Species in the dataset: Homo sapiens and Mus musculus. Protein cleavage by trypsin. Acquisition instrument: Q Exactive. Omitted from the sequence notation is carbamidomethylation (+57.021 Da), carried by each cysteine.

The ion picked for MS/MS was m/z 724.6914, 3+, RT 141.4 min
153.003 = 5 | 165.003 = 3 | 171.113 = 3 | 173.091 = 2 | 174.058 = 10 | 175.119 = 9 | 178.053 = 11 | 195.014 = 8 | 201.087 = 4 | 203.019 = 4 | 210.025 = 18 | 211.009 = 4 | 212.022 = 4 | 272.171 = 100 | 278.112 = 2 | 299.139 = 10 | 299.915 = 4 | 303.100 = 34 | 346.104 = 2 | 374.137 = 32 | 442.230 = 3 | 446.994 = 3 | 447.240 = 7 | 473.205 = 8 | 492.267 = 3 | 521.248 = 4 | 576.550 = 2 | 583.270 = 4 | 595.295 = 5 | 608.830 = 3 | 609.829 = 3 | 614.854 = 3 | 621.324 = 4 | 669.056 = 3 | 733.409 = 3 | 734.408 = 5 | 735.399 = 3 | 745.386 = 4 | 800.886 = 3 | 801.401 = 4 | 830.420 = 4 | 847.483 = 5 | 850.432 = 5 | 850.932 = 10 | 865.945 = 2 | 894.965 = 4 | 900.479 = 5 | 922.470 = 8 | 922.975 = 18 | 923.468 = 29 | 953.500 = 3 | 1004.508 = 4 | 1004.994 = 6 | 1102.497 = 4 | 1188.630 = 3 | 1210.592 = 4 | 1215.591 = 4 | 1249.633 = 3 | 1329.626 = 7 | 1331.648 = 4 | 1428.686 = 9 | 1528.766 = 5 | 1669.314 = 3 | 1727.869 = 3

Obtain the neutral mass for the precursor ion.
By the relation M = (m/z − 1.00728) × 3, M is 2171.052 Da.

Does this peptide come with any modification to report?
Yes, acetylation on the N-terminus.

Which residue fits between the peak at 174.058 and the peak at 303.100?
The gap is 129.042, which matches glutamate (E), residue mass 129.043.

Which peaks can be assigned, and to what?
y_1 +R 175.12, y_2 +P 272.17, y_5 +HAD 595.30, y_8 +VMK 953.50, y_10 +QE 1210.59, y_14^2+ 850.43, b_1 +(+42.01)-M 174.06, b_2 +E 303.10, b_3 +A 374.14, b_4 +V 473.21, internal AV 171.11, internal EA-CO 173.09, internal EA 201.09, y_14^2+ M+1 850.93

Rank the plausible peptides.
(+42.01)-MEAVVNLYQEVMKHADPR
Assignment confidence: near certain

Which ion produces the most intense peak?
At m/z 272.171: y_2, corresponding to the last 2 residues (PR), charge 1+.

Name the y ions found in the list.
y1, y2, y5, y8, y10 and y14.